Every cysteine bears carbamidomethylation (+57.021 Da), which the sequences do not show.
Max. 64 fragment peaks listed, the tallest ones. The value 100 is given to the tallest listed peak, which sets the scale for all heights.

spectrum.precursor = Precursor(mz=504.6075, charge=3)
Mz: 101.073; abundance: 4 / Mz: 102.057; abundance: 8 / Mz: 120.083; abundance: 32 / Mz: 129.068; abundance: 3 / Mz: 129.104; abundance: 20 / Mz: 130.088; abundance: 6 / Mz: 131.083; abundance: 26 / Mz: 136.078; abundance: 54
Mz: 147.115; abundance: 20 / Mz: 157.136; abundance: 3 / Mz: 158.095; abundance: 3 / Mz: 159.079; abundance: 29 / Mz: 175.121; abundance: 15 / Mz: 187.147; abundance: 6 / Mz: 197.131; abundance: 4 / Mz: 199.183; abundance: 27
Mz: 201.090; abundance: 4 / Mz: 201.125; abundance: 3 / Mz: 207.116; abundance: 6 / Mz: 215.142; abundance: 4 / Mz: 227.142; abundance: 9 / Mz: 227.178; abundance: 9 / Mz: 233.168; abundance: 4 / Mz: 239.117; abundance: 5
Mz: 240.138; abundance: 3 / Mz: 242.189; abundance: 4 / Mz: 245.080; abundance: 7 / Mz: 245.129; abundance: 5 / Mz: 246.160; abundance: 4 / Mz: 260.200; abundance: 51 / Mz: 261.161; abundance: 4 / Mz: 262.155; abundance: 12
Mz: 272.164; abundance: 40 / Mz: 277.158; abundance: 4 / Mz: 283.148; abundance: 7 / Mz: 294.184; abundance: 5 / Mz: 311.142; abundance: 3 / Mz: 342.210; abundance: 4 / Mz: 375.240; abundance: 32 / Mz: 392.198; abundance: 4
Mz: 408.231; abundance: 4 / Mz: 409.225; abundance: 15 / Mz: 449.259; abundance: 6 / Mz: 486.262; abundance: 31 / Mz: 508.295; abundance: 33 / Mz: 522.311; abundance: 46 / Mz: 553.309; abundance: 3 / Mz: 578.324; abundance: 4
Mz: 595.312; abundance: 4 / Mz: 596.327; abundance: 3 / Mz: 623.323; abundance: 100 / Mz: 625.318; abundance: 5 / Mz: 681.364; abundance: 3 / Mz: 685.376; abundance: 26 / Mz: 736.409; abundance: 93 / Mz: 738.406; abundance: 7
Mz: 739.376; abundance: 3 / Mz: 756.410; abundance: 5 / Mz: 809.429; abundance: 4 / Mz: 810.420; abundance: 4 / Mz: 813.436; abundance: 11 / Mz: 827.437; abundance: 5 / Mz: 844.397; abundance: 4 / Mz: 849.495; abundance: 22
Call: QKLEAEGAYFLSR 99%
Monoisotopic mass: 1510.7780 Da; Error: +15.0 ppm; Bonds covered: 7 of 12; Measured neutral mass: 1510.801 Da
Peaks accounted for: 175.12 -> y1, 262.16 -> y2, 375.24 -> y3, 522.31 -> y4, 685.38 -> y5, 756.41 -> y6, 813.44 -> y7, 827.44 -> b8, 158.10 -> y1-17, 245.13 -> y2-17, 738.41 -> y6-18, 240.14 -> b2-17, 553.31 -> b5-17, 277.16 -> b5-17^2, 681.36 -> b6-18, 739.38 -> b7-17, 809.43 -> b8-18, 101.07 -> a1, 102.06 -> immonium E, 120.08 -> immonium F, 136.08 -> immonium Y
Likely also present: SAIIDVYAR (2+), giving 159.08 -> b2, 246.16 -> y2, 272.16 -> b3, 409.23 -> y3, 508.30 -> y4, 623.32 -> y5, 736.41 -> y6, 849.50 -> y7

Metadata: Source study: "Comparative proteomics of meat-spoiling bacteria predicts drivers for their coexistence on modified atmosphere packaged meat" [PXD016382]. Sample conditions: material: bacterial cells; medium: meat simulation medium; time: exponential growth phase. Enzymatic digestion was performed using trypsin. These are HCD spectra acquired on Q Exactive HF-X.